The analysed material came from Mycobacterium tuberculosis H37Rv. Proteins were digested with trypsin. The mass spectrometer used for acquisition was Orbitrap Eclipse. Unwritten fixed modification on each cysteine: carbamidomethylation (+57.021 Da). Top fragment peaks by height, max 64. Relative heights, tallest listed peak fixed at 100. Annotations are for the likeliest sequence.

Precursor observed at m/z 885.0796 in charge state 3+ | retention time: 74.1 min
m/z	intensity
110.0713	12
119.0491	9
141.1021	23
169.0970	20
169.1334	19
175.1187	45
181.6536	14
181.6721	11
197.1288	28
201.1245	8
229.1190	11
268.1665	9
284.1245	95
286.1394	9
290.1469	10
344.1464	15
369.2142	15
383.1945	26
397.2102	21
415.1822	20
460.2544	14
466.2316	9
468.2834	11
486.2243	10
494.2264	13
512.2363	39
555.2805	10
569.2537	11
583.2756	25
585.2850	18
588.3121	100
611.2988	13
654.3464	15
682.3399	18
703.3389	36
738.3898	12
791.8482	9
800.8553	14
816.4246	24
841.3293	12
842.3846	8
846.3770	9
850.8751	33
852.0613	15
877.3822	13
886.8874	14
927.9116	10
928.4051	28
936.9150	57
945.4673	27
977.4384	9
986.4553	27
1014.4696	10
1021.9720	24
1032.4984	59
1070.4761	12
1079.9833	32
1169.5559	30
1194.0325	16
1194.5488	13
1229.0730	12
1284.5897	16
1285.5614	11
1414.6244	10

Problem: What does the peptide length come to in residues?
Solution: The peptide has 26 residues.

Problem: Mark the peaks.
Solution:
ion	m/z
y1	175.1187
y2	290.1469
y4	460.2544
y6	588.3121
y7	703.3389
y8	816.4246
y9	945.4673
y10	1032.4984
y11	1169.5559
y11^2+	585.2850
y12	1284.5897
y16^2+	850.8751
y18^2+	936.9150
y19^2+	986.4553
y20^2+	1021.9720
y24^2+	1229.0730
y25^3+	852.0613
b2	197.1288
b3	268.1665
b4	383.1945
b6	611.2988
b7	682.3399
y17-H2O^2+	877.3822
y18-H2O^2+	927.9116
y18-NH3^2+	928.4051
y19-H2O^2+	977.4384
y21-H2O^2+	1070.4761
a2	169.1334
a7	654.3464
internal PA-CO	141.1021
internal PA	169.0970
internal VT	201.1245
internal DL	229.1190
internal PAD	284.1245
internal DAV	286.1394
internal DLD	344.1464
internal PADL	397.2102
internal ADLD	415.1822
internal PADLD	512.2363
internal PADLDA	583.2756
immonium H	110.0713

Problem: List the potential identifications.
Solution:
1. VPADLDAVTATGEEDHSEIDGAAVDR (99%)